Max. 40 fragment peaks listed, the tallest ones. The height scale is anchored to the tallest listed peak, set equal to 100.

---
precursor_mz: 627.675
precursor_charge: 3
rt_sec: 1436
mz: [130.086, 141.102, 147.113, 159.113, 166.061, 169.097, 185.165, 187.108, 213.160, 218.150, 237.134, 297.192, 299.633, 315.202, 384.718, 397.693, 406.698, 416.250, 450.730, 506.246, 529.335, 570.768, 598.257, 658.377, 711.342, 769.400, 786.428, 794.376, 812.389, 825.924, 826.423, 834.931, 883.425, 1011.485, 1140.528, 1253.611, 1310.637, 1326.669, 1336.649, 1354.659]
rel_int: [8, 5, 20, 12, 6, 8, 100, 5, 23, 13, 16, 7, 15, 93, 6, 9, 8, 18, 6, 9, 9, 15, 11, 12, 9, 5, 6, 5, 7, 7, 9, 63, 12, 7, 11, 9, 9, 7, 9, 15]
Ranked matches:
1. VIPNDRDITAQELTPAK - 99%
Molecular formula: C81H137N23O28 | Calculated mass: 1880.0003 Da | Explained intensity: 68% | Protein's organism: Aliivibrio salmonicida | Residues the ladder does not order: V1-I2, P3-A10
Peak assignments:
a2 185.165
y3 315.202
y15^2 834.931
b2 213.160
y1 147.113
y4 416.250
y2 218.150
y6 658.377
PNDRD internal 598.257
y5 529.335
PNDRDI internal 711.342
y15-NH3^2 826.423
y1-NH3 130.086
PA internal 169.097
y3-H2O 297.192
y15-H2O^2 825.924
y7 786.428
y7-H2O^2 384.718
PA-CO internal 141.102

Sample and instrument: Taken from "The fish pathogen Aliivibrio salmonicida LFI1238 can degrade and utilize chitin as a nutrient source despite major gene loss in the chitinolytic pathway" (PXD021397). Species: Aliivibrio salmonicida LFI1238. Recorded for this sample: strain: LFI1238; medium: minimal medium with 1% beta-chitin as sole carbon source; time: mid-exponential phase. Digestion was done with trypsin. Setup: Q Exactive, HCD.